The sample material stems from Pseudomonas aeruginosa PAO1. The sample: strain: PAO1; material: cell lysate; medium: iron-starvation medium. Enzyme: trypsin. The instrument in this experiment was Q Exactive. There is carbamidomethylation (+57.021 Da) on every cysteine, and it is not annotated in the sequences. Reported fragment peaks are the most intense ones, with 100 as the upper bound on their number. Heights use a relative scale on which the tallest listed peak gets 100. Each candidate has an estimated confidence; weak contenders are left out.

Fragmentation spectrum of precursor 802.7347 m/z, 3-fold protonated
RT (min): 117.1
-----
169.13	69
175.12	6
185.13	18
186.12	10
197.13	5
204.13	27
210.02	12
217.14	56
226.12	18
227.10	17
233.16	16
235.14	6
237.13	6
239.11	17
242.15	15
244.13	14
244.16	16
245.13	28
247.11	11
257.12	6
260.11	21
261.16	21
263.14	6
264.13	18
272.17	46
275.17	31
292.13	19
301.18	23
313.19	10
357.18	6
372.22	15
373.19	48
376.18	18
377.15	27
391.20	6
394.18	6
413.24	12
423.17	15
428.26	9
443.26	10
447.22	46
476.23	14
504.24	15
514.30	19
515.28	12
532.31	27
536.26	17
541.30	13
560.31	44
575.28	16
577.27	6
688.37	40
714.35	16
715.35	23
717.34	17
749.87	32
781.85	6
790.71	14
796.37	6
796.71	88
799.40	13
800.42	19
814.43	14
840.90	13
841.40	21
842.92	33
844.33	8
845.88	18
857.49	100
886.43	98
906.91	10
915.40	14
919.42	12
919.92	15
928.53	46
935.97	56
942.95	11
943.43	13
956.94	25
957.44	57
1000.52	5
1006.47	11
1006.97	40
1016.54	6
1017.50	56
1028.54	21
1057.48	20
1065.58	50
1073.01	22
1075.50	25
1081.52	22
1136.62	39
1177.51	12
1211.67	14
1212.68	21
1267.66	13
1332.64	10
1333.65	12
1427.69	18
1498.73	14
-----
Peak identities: y2 +PK 244.16, y3 +G 301.18, y4 +A 372.22, y5 +A 443.26, y6 +A 514.30, y9 +PFV 857.49, y10 +A 928.53, y11 +H 1065.58, y12 +A 1136.62, y13 +M 1267.66, y14 +C 1427.69, y14^2 714.35, y15 +A 1498.73, y15^2 749.87, y16^2 +V 799.40, y17^2 +S 842.92, y18^2 +S 886.43, y19^2 +V 935.97, y20^2 +Y 1017.50, y21^2 +Q 1081.52, b2 +LM 245.13, b3 +Q 373.19, b4 +Y 536.26, b21-18^2 1073.01, a2 217.14, int(AGP) 226.12, int(YV-28) 235.14, int(VAA) 242.15, int(MQ) 260.11, int(YV) 263.14, int(QY-28) 264.13, int(QY) 292.13, int(VAAA) 313.19, int(QYV) 391.20, int(MQY) 423.17
Match: LMQYVSSVACMAHAPFVAAAGPK (high)
Elemental formula: C107H168N28O29S3; Share of listed intensity explained: 44%; Bond coverage: 18 of 22; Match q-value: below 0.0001; Protein match: Type VI secretion system contractile sheath large subunit (PA1658, Q9I367); Residues: 173-195; Taxon: Pseudomonas aeruginosa; Measured neutral mass: 2405.182 Da; Residues whose order the peaks leave open: L1-M2, P15-V17, P22-K23